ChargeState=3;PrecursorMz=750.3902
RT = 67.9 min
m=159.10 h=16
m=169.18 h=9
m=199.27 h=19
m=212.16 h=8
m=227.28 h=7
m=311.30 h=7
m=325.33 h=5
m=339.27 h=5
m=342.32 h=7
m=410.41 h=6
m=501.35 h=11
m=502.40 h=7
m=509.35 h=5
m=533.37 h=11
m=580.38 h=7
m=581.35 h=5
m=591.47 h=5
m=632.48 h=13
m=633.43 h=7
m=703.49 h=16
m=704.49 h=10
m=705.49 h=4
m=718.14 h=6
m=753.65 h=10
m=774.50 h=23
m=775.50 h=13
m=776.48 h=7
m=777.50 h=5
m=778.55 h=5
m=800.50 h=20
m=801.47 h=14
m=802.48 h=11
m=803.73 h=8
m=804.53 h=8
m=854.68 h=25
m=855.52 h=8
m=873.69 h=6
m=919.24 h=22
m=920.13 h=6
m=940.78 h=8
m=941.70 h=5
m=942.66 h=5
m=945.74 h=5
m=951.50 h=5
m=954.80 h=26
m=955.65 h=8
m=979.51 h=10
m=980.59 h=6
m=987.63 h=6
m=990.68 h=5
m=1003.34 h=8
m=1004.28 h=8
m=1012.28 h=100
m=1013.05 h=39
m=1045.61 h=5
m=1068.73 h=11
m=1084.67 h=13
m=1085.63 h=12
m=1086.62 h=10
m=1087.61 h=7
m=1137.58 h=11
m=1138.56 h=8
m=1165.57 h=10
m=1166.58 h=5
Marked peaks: no assignments
Peptide call: not identified
Observed mass: 2248.149 Da

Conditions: The sample was taken from Homo sapiens. The sample was digested using trypsin. How were the spectra acquired? On Orbitrap Fusion, using HCD. Fragment masses are of low resolution, good to about 0.5 m/z.